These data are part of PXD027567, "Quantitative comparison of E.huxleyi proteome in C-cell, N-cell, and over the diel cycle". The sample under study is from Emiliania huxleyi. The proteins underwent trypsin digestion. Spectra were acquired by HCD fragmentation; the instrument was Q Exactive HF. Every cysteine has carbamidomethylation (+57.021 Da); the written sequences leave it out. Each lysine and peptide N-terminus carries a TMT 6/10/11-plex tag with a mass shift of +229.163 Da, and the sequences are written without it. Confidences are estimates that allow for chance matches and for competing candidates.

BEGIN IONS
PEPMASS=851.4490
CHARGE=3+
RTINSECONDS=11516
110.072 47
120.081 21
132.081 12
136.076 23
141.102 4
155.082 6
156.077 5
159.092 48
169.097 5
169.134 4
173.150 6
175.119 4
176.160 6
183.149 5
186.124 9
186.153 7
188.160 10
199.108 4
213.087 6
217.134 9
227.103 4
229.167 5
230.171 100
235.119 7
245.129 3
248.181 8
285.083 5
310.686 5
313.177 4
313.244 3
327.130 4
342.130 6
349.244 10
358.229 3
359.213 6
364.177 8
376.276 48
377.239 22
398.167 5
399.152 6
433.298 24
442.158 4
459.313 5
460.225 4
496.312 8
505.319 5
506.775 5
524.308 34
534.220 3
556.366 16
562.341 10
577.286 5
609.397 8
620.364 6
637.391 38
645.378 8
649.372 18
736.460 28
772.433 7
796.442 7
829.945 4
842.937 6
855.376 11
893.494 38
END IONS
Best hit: FFIVPEDGYGPAHPFSGEK - high, 99%
Mods: only the fixed ones
Elemental formula: C116[13C]8H176N24[15N]2O32
Backbone bonds with an ion: 10 of 18
Protein's organism: Emiliania huxleyi
Measured neutral mass: 2551.325 Da
Order not fixed by the main ion series: P5-H13
Assigned peaks: 230.17: tag ion | 376.28: y1 | 110.07: immonium H | 893.49: y6 | 637.39: b3 | 524.31: b2 | 736.46: b4 | 136.08: immonium Y | 377.24: b1 | 120.08: immonium F | 649.37: y4 | 349.24: a1 | 562.34: y3 | 217.13: internal-PF-CO | 609.40: a3 | 496.31: a2 | 796.44: y5 | 235.12: internal-HP | 155.08: internal-GP | 342.13: internal-PED | 399.15: internal-PEDG | 506.78: y7-H2O++ | 505.32: y2 | 169.10: internal-PA | 227.10: internal-PE | 199.11: internal-PE-CO | 141.10: internal-PA-CO | 245.13: internal-PF